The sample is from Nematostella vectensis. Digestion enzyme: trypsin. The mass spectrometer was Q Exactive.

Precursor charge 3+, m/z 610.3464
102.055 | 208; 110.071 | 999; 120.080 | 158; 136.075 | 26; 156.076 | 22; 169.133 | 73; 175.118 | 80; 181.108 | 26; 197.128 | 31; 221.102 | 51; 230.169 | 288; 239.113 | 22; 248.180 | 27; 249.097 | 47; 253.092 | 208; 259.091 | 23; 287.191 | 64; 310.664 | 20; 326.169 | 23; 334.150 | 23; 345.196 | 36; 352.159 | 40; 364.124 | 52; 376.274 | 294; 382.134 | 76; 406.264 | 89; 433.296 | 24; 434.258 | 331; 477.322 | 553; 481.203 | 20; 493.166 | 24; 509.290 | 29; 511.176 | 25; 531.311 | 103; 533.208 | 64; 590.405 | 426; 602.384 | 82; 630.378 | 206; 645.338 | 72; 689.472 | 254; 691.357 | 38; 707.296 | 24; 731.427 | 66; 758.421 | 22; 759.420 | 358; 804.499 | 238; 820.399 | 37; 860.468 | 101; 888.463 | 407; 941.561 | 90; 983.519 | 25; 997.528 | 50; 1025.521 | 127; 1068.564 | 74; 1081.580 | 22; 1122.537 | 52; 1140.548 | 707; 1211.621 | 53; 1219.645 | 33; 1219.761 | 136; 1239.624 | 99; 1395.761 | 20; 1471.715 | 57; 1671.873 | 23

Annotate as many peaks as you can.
[(376.27, "y1 +K(tmt)"), (477.32, "y2 +T"), (590.41, "y3 +I"), (689.47, "y4 +V"), (804.50, "y5 +D"), (941.56, "y6 +H"), (1395.76, "y10"), (287.19, "b1 +(tmt)-G"), (434.26, "b2 +F"), (531.31, "b3 +P"), (630.38, "b4 +V"), (759.42, "b5 +E"), (888.46, "b6 +E"), (1025.52, "b7 +H"), (1140.55, "b8 +D"), (1239.62, "b9 +V"), (1122.54, "b8-H2O"), (406.26, "a2"), (602.38, "a4"), (731.43, "a5"), (860.47, "a6"), (997.53, "a7"), (1211.62, "a9"), (169.13, "int(PV-CO)"), (197.13, "int(PV)"), (253.09, "int(HD)"), (259.09, "int(EE)"), (326.17, "int(PVE)"), (352.16, "int(HDV)"), (364.12, "int(EHD-H2O)"), (382.13, "int(EHD)"), (481.20, "int(EHDV)"), (511.18, "int(EEHD)"), (707.30, "int(PVEEHD)"), (102.06, "immonium E"), (110.07, "immonium H"), (120.08, "immonium F"), (230.17, "tag ion")]

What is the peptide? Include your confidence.
(tmt)-GFPVEEHDVITK(tmt) 99%

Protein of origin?
Lipase (NEMVEDRAFT_v1g188332, A7SCY7), residues 47 to 58.

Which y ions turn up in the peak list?
y1, y2, y3, y4, y5, y6 and y10.

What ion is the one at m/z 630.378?
m/z 630.378 corresponds to b4, i.e. the first 4 residues (GFPV), charge 1+.